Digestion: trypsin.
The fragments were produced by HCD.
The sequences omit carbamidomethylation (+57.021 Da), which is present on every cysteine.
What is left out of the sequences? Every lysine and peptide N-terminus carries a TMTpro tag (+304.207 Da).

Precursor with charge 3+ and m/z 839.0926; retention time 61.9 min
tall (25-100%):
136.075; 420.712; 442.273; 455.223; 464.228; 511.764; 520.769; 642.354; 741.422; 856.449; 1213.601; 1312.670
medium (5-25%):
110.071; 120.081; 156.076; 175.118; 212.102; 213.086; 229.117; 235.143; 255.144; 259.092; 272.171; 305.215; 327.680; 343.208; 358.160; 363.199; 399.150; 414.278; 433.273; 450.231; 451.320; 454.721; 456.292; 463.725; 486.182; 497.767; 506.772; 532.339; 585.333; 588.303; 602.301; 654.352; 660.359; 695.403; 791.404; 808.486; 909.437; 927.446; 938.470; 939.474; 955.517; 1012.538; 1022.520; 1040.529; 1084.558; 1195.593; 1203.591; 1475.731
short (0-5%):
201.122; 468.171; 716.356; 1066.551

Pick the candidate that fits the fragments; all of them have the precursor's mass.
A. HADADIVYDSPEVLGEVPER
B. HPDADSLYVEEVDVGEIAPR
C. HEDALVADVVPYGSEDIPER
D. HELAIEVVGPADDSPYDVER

B
b and y ions matched in the spectrum: 2 for A, 25 for B, 3 for C and 2 for D.

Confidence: near certain
Identified fragments: 175.12 -> y1 | 272.17 -> y2 | 343.21 -> y3 | 456.29 -> y4 | 585.33 -> y5 | 642.35 -> y6 | 741.42 -> y7 | 856.45 -> y8 | 955.52 -> y9 | 1084.56 -> y10 | 1213.60 -> y11 | 1312.67 -> y12 | 1475.73 -> y13 | 442.27 -> b1 | 654.35 -> b3 | 327.68 -> b3^2+ | 363.20 -> b4^2+ | 420.71 -> b5^2+ | 927.45 -> b6 | 464.23 -> b6^2+ | 1040.53 -> b7 | 520.77 -> b7^2+ | 1203.59 -> b8 | 602.30 -> b8^2+ | 716.36 -> b10^2+ | 255.14 -> y2-NH3 | 1066.55 -> y10-H2O | 1195.59 -> y11-H2O | 909.44 -> b6-H2O | 455.22 -> b6-H2O^2+ | 1022.52 -> b7-H2O | 511.76 -> b7-H2O^2+ | 414.28 -> a1 | 1012.54 -> a7 | 201.12 -> int(SL) | 213.09 -> int(PD) | 229.12 -> int(VE) | 259.09 -> int(EE) | 358.16 -> int(VEE) | 399.15 -> int(PDAD) | 486.18 -> int(PDADS) | 110.07 -> H immonium | 136.08 -> Y immonium | 305.22 -> cleaved tag